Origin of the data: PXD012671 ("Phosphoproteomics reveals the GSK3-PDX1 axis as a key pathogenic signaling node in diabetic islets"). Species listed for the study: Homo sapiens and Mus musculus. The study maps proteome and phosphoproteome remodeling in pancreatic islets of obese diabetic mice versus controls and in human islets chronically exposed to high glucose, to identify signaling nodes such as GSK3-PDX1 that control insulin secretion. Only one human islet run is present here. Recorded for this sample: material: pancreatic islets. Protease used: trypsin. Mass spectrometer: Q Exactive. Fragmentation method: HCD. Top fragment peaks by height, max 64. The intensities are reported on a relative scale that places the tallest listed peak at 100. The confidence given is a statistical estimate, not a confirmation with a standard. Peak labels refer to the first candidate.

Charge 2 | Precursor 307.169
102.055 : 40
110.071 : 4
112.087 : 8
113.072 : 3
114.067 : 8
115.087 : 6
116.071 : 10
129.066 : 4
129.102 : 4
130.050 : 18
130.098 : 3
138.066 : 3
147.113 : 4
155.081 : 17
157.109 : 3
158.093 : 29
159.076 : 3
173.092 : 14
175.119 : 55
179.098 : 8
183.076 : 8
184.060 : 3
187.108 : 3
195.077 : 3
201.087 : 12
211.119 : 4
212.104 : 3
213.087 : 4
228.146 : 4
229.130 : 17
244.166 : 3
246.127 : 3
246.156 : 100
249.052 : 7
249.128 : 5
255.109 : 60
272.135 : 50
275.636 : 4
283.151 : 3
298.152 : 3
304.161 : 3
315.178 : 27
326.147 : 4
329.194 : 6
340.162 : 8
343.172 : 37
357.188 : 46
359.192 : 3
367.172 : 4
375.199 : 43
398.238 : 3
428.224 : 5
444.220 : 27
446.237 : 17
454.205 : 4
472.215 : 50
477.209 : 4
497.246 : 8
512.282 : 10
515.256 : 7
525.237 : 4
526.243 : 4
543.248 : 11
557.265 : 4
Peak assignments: 147.113 (y(1) +K), 244.166 (y(2) +P), 398.238 (y(4) +PG), 512.282 (y(6) +GG), 159.076 (b(2) +TG), 129.102 (y(1)-18)
Suggested sequence: TGGPGPK
Assignment confidence: good, 90%
PTMs: none
Chemical formula: C26H44N8O9
Theoretical neutral mass: 612.3231 Da
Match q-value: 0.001
From protein: Isobutyryl-CoA dehydrogenase, mitochondrial (ACAD8, Q9UKU7)
Residues: 207-213
Measured neutral mass: 612.323 Da
Residues the ladder does not order: P4-G5